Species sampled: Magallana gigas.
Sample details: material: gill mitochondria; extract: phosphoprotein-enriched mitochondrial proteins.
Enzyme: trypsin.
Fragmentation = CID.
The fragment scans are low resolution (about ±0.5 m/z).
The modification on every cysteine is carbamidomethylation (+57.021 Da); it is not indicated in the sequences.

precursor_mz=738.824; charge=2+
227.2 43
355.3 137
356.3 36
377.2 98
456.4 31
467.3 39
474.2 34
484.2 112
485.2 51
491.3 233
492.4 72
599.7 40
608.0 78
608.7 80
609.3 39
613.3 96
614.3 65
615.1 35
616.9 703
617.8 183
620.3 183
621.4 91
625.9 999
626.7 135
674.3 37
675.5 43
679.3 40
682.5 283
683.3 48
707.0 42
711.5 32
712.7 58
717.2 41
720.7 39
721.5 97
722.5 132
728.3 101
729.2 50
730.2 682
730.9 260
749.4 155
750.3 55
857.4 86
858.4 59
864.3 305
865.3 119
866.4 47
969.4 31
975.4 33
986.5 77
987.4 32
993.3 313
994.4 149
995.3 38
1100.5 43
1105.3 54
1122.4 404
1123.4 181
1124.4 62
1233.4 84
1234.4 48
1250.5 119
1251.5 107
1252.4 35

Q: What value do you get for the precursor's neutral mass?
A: Multiplying (m/z − 1.00728) by 2 gives a neutral mass of 1475.633 Da.

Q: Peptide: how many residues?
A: Residue count: 12.

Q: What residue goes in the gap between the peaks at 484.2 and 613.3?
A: For a gap of 129.1, the match is glutamate (E), with residue mass 129.0.

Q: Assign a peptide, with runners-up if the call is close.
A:
1. ILQEEDEENSDR, confident, 99%

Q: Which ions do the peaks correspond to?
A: 377.2 [y3], 491.3 [y4], 620.3 [y5], 749.4 [y6], 864.3 [y7], 993.3 [y8], 1122.4 [y9], 1250.5 [y10], 625.9 [y10++], 682.5 [y11++], 227.2 [b2], 355.3 [b3], 484.2 [b4], 613.3 [b5], 728.3 [b6], 857.4 [b7], 986.5 [b8], 1100.5 [b9], 474.2 [y4-NH3], 975.4 [y8-H2O], 1105.3 [y9-NH3], 1233.4 [y10-NH3], 616.9 [y10-H2O++], 467.3 [b4-NH3], 969.4 [b8-NH3], 456.4 [a4], 730.2 [parent-H2O++], 356.3 [b3 isotope], 492.4 [y4 isotope], 621.4 [y5 isotope], 729.2 [b6 isotope], 750.3 [y6 isotope], 858.4 [b7 isotope], 865.3 [y7 isotope], 987.4 [b8 isotope], 994.4 [y8 isotope], 1123.4 [y9 isotope], 1234.4 [y10-NH3 isotope], 1251.5 [y10 isotope]